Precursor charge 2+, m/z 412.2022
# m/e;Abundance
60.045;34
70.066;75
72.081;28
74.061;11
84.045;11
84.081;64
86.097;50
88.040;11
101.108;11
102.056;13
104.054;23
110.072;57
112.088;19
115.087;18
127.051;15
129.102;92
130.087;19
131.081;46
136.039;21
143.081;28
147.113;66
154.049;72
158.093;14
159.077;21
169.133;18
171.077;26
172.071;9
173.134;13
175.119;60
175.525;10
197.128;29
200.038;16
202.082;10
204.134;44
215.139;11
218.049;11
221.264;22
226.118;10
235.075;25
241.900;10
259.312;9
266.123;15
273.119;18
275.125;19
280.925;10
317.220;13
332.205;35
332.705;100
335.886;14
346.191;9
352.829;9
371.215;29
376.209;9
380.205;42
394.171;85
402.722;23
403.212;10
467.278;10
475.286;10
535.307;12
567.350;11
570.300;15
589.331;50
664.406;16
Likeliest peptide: SM(+15.99)NSALGK
ID confidence: almost certain
Chemical formula: C32H58N10O13S | Theoretical neutral mass: 822.3906 Da | Matched intensity: 33% | Cleavages seen: 5 of 7 | From protein: Aminoacyl tRNA synthase complex-interacting multifunctional protein 2 (AIMP2, Q13155) | Residues whose order the peaks leave open: S1-M2, S4-A5
Peak assignments: 129.102: y1-H2O | 147.113: y1 | 84.081: imm K-NH3 | 589.331: y6 | 86.097: imm L/I | 204.134: y2 | 380.205: p-CH4SO++ | 60.045: a1 | 171.077: b2-CH4SO | 235.075: b2 | 104.054: imm M | 130.087: y1-NH3 | 317.220: y3 | 101.108: imm K | 475.286: y5

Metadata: This sample is of Homo sapiens origin. Sample conditions: strain: HEK293; material: cell lysate; extract: GFP-Trap affinity pull-down. Digested with trypsin. The peptide ions were fragmented by HCD; the mass spectrometer was Q Exactive HF-X.